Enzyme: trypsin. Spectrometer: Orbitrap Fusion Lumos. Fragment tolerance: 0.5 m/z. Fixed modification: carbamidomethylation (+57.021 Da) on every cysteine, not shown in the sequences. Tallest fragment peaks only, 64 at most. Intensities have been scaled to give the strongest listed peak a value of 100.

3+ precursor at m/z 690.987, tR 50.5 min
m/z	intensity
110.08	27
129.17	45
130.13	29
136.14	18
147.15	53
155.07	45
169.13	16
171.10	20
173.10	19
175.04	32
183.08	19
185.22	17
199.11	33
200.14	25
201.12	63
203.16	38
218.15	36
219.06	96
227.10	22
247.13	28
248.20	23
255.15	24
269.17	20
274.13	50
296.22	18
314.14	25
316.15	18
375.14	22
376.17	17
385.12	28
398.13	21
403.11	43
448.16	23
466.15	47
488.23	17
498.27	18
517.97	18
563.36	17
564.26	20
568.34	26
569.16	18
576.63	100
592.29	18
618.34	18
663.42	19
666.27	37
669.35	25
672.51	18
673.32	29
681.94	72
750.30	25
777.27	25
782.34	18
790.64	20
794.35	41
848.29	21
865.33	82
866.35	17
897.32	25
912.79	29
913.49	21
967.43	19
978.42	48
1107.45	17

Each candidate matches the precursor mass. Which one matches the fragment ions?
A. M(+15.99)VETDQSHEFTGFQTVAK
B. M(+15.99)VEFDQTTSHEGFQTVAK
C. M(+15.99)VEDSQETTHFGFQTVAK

Pick C, M(+15.99)VEDSQETTHFGFQTVAK. The matched b and y ions number 10 for A, 8 for B and 13 for C.

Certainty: confident, 99%
Fragment assignments:
m/z 110.08: H immonium
m/z 129.17: y1-H2O
m/z 147.15: y1
m/z 218.15: y2
m/z 219.06: a2
m/z 247.13: b2
m/z 517.97: y9^2
m/z 568.34: y10^2
m/z 750.30: y7
m/z 848.29: y15^2
m/z 897.32: y8
m/z 912.79: y16^2